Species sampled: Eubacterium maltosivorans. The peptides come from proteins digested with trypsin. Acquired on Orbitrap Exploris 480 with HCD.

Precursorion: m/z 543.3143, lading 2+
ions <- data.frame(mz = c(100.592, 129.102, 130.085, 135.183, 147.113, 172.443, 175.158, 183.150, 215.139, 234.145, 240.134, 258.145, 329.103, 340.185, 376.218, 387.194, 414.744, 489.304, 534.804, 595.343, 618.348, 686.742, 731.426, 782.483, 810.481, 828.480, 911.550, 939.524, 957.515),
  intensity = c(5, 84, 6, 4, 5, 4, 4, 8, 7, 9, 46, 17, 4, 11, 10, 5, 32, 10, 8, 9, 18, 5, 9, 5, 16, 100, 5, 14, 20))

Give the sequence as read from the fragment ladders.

With a charge of 2+, the precursor at m/z 543.3143 amounts to 1084.614 Da as a neutral molecule.

Series: y; read from: C-terminus; start: water plus a proton (19.018):
y1 147.113: +128.095 = K
y2 234.145: +87.032 = S
y4 376.218: +142.073 = maybe A + A
y5 489.304: +113.086 = L/I
y6 618.348: +129.044 = E
y7 731.426: +113.078 = L/I
y8 828.480: +97.054 = P
y9 957.515: +129.035 = E
Taking the last y ion from MH+ leaves 128.11 = K

Here is the b series, read from the N-terminus and starting from a proton (1.007):
b2 258.145: +257.138 = perhaps E + K, or R + T (order unknown)
b(n) 939.524: +681.379 = a gap that this step does not resolve
Beyond the last b ion, up to the whole peptide (MH+, less water): 128.09 = K

That gives KEPLEL<142.073>SK; these steps do not settle the rest. Any L could be I.

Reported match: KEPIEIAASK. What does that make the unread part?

AA weighs 142.074, for the gap of 142.073.
Its calculated mass is 1084.613 Da, and the precursor gives 1084.614.

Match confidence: 99%
Fragment annotation:
828.480: y8
129.102: y1-H2O
240.134: b2-H2O
414.744: y8++
957.515: y9
618.348: y6
258.145: b2
810.481: y8-H2O
939.524: b9
340.185: EPI internal
489.304: y5
376.218: y4
595.343: PIEIAA internal
731.426: y7
234.145: y2
534.804: precursor-NH3++
130.085: y1-NH3
147.113: y1